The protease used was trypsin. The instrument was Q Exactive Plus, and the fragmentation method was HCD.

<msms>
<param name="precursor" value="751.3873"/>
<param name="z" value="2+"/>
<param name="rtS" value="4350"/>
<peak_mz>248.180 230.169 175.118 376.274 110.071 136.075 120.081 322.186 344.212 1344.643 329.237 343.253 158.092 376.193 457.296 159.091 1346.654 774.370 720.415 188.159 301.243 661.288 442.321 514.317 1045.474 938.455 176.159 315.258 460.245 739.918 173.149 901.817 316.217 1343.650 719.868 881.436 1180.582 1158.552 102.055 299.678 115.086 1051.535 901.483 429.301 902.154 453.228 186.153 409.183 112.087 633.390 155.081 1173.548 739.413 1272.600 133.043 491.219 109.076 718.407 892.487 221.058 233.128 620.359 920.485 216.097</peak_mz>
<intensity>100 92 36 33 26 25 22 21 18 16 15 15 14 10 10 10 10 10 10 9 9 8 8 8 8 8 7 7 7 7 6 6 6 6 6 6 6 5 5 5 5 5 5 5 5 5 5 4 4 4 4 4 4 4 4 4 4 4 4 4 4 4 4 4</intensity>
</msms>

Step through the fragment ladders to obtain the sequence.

Precursor m/z = 751.3873, charge = 2+, neutral mass = 1500.760 Da.

y ions in order from the C-terminus, measured from water plus a proton (19.018):
y1 175.118: +156.100 = R
y2 322.186: +147.068 = F
y? 1045.474: +723.288 = unidentified residues
y? 1158.552: +113.078 = L/I
Difference between MH+ and the last y ion: 343.22 = N with the terminal +229.16

b ions, from the N-terminus, starting at a proton (1.007):
b1 344.212: +343.205 = N with the terminal +229.16
b2 457.296: +113.084 = L/I
b3 514.317: +57.021 = G
b5 718.407: +204.090 = maybe F + G; order not shown
b6 881.436: +163.029 = M(+31.99)
b7 938.455: +57.019 = G
b8 1051.535: +113.080 = L/I
b9 1180.582: +129.047 = E
MH+ minus water minus the last b ion: 303.17 = maybe F + R; order not shown

Putting the steps together: (+229.16)-NLG{204.090}M(+31.99)GLEFR. This is not a full sequence. Any L could be I.

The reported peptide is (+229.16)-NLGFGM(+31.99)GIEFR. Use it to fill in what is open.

204.090: FG, 204.090 by calculation
The peptide's calculated mass is 1500.760 Da.

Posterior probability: 0.90
Matched peaks: immonium E at 102.055 | immonium R-NH3 at 112.087 | immonium F at 120.081 | y1-NH3 at 158.092 | y1 at 175.118 | tag ion at 230.169 | a1 at 316.217 | y2 at 322.186 | b1 at 344.212 | a2 at 429.301 | b2 at 457.296 | b3 at 514.317 | b5 at 718.407 | b6 at 881.436 | b7 at 938.455 | y9 at 1045.474 | b8 at 1051.535 | y10 at 1158.552 | b9 at 1180.582